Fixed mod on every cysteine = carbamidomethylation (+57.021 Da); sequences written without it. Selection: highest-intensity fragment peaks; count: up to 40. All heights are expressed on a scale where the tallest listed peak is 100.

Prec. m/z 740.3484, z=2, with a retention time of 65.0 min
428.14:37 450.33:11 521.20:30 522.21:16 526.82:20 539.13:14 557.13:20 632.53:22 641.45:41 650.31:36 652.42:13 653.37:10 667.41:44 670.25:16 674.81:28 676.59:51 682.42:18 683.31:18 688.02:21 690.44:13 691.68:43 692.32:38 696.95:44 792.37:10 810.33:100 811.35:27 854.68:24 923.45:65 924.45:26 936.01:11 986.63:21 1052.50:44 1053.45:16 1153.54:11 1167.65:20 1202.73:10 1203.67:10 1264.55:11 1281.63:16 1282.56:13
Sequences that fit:
  PTNDEICEAFRK: 99%
Chemical formula: C62H98N18O22S
Error: -0.1 ppm
Cleavages seen: 9 of 11
Neutral mass: 1478.682 Da
Cleavage: one end was not made by the enzyme
Order not fixed by the main ion series: N3-D4, F10-R11
Assigned peaks:
428.14 37 b4
450.33 11 y3
521.20 30 y4
522.21 16 ?
526.82 20 y8^2+
539.13 14 b5-H2O
557.13 20 b5
632.53 22 ?
641.45 41 y10^2+
650.31 36 y5
652.42 13 ?
653.37 10 ?
667.41 44 b11^2+
670.25 16 b6
674.81 28 ?
676.59 51 ?
682.42 18 ?
683.31 18 ?
688.02 21 ?
690.44 13 ?
691.68 43 y11^2+
692.32 38 ?
696.95 44 ?
792.37 10 y6-H2O
810.33 100 y6
811.35 27 y6 13C
854.68 24 ?
923.45 65 y7
924.45 26 y7 13C
936.01 11 ?
986.63 21 ?
1052.50 44 y8
1053.45 16 y8 13C
1153.54 11 ?
1167.65 20 ?
1202.73 10 ?
1203.67 10 ?
1264.55 11 y10-NH3
1281.63 16 y10
1282.56 13 y10 13C

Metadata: Organism: Homo sapiens. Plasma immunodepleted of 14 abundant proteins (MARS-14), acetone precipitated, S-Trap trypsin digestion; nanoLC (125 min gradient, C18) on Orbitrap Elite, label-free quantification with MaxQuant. Proteins were cut into peptides with trypsin. The spectra come from LTQ Orbitrap Elite, and fragmentation was by CID. Fragment m/z values are accurate only to about 0.5.